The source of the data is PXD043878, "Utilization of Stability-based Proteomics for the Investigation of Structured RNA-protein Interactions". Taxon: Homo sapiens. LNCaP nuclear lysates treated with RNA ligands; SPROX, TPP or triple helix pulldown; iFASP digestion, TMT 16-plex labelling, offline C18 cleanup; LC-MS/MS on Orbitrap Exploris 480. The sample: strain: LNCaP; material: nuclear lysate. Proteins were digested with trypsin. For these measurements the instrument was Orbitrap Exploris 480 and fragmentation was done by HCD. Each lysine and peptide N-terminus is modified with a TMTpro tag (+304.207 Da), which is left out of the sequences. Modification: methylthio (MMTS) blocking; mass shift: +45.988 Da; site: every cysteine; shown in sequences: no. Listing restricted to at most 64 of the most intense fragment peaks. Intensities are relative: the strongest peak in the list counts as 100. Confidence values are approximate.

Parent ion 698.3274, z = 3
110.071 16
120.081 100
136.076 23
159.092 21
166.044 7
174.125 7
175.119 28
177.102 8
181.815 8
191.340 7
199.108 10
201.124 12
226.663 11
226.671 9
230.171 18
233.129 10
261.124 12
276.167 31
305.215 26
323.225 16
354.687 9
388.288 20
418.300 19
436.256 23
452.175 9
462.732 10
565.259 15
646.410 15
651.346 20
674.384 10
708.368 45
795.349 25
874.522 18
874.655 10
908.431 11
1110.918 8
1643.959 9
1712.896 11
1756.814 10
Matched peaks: 120.08 immonium F | 708.37 b4 | 175.12 y1 | 305.22 intact tag | 795.35 y6 | 436.26 b1 | 651.35 b3 | 565.26 y4 | 908.43 y7 | 452.18 y3
ID: MTNGFSGADLTEICQR
ID confidence: almost certain, 99%
Lower-ranked matches: none in contention
Elemental formula: C80[13C]7H142N22[15N]2O29S3
Bond coverage: 8 of 15
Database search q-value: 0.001
Source protein: Transitional endoplasmic reticulum ATPase (VCP, P55072)
Taxon: Homo sapiens
Observed mass: 2091.960 Da
Stretches of unproven order: T2-N3, F5-D9, T11-E12, C14-Q15